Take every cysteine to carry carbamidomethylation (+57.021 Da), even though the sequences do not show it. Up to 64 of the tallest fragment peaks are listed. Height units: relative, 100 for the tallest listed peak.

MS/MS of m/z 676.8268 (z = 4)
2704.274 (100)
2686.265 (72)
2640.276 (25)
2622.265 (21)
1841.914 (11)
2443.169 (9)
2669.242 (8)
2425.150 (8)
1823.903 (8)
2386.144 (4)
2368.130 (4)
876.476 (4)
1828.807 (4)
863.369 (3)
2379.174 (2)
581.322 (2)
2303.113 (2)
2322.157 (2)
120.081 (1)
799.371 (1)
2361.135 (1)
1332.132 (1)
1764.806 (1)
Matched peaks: 876.476 -> y6+ | 1841.914 -> y14+ | 2386.144 -> y19+ | 2443.169 -> y20+ | 863.369 -> b9+ | 1828.807 -> b17+ | 1823.903 -> y14-H2O+ | 2322.157 -> y19-CH4SO+ | 2368.130 -> y19-H2O+ | 2379.174 -> y20-CH4SO+ | 2425.150 -> y20-H2O+ | 799.371 -> b9-CH4SO+ | 1764.806 -> b17-CH4SO+ | 2704.274 -> p+ | 120.081 -> imm. F
Proposed sequence: GGFGPGKM(ox)DSRGEHRQDRRERPY
Reliability: 0.60
Could also be: -
Measured neutral mass: 2703.278 Da

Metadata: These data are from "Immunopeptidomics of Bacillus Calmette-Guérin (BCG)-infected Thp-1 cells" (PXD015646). The sample: organism: Homo sapiens infected with Mycobacterium bovis BCG; strain: THP-1; material: macrophage-like cells (PMA-differentiated); treatment: infection with BCG-GFP; extract: HLA class I-bound peptides (W6/32 immunoprecipitation); fraction: pooled odd HPLC fractions. A protease was not used on the sample before the peptides were measured. Acquisition instrument: Orbitrap Fusion Lumos.